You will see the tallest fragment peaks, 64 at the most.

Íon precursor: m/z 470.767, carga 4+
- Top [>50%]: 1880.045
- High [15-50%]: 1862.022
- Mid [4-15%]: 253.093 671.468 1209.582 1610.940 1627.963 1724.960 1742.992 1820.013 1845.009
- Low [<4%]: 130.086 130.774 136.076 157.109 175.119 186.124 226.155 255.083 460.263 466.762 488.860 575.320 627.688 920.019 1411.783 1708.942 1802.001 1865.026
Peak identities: 175.119 (y1+), 671.468 (y5+), 1627.963 (y12+), 1742.992 (y13+), 253.093 (b2+), 1209.582 (b9+), 157.109 (y1-H2O+), 1610.940 (y12-NH3+), 1880.045 (prec+)
Best candidate: HDSWRQKRDKVRLR (confidence 0.90)
Modifications: none; Molecular formula: C80H134N32O21; Calculated monoisotopic mass: 1879.0401 Da; Bonds covered: 4 of 13; From protein: Ribosomal protein uL30-like (RPL7L1, Q6DKI1); Taxon: Homo sapiens

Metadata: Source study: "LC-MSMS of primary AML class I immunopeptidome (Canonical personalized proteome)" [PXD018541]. Taxonomy: Homo sapiens. Conditions of this sample: material: leukemic blasts; clinical group: acute myeloid leukemia; extract: MHC class I peptides. No enzymatic digestion preceded the measurement of these peptides. MS/MS acquired on Q Exactive HF.